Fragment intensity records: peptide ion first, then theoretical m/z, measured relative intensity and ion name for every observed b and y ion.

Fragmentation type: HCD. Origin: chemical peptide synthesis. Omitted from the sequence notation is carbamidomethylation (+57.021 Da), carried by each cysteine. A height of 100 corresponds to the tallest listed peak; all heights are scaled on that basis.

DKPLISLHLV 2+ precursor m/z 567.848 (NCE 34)
118.086	3	y_1
231.170	22	y_2
244.129	48	b_2
341.182	3	b_3
368.229	55	y_3
446.287	91	y_8^2
452.766	36	b_8^2
454.266	3	b_4
481.313	9	y_4
509.308	9	b_9^2
510.334	11	y_9^2
567.350	8	b_5
568.345	45	y_5
654.382	2	b_6
681.429	39	y_6
767.466	11	b_7
794.513	17	y_7
891.566	100	y_8
904.525	9	b_8

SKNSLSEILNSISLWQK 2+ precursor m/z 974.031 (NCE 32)
147.113	21	y_1
216.134	58	b_2
275.171	46	y_2
330.177	40	b_3
417.209	23	b_4
461.251	94	y_3
530.293	46	b_5
574.335	33	y_4
587.309	8	b_11^2
617.325	15	b_6
661.367	94	y_5
687.367	6	b_13^2
743.909	6	b_14^2
746.368	27	b_7
774.451	27	y_6
836.949	4	b_15^2
859.452	40	b_8
861.483	44	y_7
930.515	8	y_16^2
972.536	25	b_9
975.526	69	y_8
1086.579	10	b_10
1088.610	94	y_9
1173.611	12	b_11
1201.694	40	y_10
1286.695	12	b_12
1330.737	35	y_11
1373.727	12	b_13
1417.769	100	y_12
1486.811	17	b_14
1530.853	19	y_13
1617.885	21	y_14
1672.891	8	b_15
1731.928	23	y_15

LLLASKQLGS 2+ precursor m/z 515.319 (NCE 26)
106.050	4	y_1
163.071	8	y_2
227.175	76	b_2
340.259	18	b_3
402.235	15	y_8^2
404.214	2	y_4
411.297	4	b_4
458.777	2	y_9^2
532.309	6	y_5
619.341	34	y_6
690.378	56	y_7
754.482	7	b_7
803.462	100	y_8
867.566	7	b_8
916.546	10	y_9
924.588	3	b_9

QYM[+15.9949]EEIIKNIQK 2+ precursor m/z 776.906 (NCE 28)
147.113	55	y_1
275.171	65	y_2
292.129	36	b_2
388.255	28	y_3
439.165	13	b_3
502.298	66	y_4
568.207	10	b_4
583.282	8	b_9^2
630.393	95	y_5
697.250	22	b_5
703.853	26	b_11^2
712.876	39	y_11^2
743.477	100	y_6
810.334	33	b_6
856.561	60	y_7
923.418	15	b_7
985.604	47	y_8
1114.647	51	y_9
1278.640	21	b_10

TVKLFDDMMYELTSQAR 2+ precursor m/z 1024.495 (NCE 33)
175.119	24	y_1
201.123	27	b_2
246.156	4	y_2
329.218	23	b_3
374.215	6	y_3
442.302	100	b_4
461.247	28	y_4
562.294	27	y_5
589.371	23	b_5
675.378	34	y_6
704.398	7	b_6
804.421	42	y_7
819.425	4	b_7
924.437	77	y_15^2
950.465	7	b_8
967.484	90	y_8
1081.506	7	b_9
1098.525	61	y_9
1229.565	66	y_10
1344.592	72	y_11
1459.619	86	y_12
1606.688	99	y_13
1719.772	39	y_14

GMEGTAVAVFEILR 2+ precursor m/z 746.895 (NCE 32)
175.119	10	y_1
189.069	14	b_2
288.203	6	y_2
318.112	5	b_3
375.133	1	b_4
401.287	7	y_3
476.181	3	b_5
530.330	10	y_4
547.218	5	b_6
646.286	1	b_7
677.398	34	y_5
718.384	4	y_13^2
776.466	37	y_6
847.504	100	y_7
946.572	66	y_8
1017.609	48	y_9
1118.657	16	y_10
1175.678	28	y_11
1304.721	7	y_12

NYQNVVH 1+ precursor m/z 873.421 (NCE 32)
156.077	84	y_1
255.145	63	y_2
278.114	32	b_2
354.214	16	y_3
406.172	70	b_3
468.257	22	y_4
520.215	94	b_4
619.283	100	b_5
718.352	15	b_6

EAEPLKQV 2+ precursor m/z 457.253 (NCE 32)
118.086	21	y_1
201.087	51	b_2
246.145	25	y_2
292.692	69	y_5^2
330.130	8	b_3
357.213	16	y_6^2
374.240	68	y_3
487.324	16	y_4
540.266	2	b_5
584.377	100	y_5
713.419	5	y_6
784.456	2	y_7
796.420	4	b_7